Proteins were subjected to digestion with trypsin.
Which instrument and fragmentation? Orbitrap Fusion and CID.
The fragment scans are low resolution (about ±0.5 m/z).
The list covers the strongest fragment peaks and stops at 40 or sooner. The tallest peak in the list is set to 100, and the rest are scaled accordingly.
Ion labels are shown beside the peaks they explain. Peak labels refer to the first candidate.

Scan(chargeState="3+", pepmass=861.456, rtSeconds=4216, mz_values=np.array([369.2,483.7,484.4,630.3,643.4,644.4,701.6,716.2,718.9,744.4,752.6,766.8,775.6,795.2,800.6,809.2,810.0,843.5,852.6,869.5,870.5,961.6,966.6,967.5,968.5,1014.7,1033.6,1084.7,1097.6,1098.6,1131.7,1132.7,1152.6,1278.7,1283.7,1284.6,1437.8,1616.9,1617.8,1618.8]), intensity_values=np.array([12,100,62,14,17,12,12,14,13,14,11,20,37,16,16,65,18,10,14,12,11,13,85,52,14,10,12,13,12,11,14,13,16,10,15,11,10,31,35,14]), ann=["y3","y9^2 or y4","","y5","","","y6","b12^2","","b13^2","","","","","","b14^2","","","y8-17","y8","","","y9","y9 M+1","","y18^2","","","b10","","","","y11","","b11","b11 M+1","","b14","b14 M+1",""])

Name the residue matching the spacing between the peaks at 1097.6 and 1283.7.
The residue matching the gap of 186.1 is tryptophan (W), residue mass 186.1.

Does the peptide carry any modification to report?
The answer is no.

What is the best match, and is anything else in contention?
LIEAQGDRLTWFGEPPAAFNPPR
Confidence: near certain, 99%

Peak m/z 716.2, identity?
m/z 716.2 is identified as b12^2, representing the first 12 residues (LIEAQGDRLTWF), charge 2+.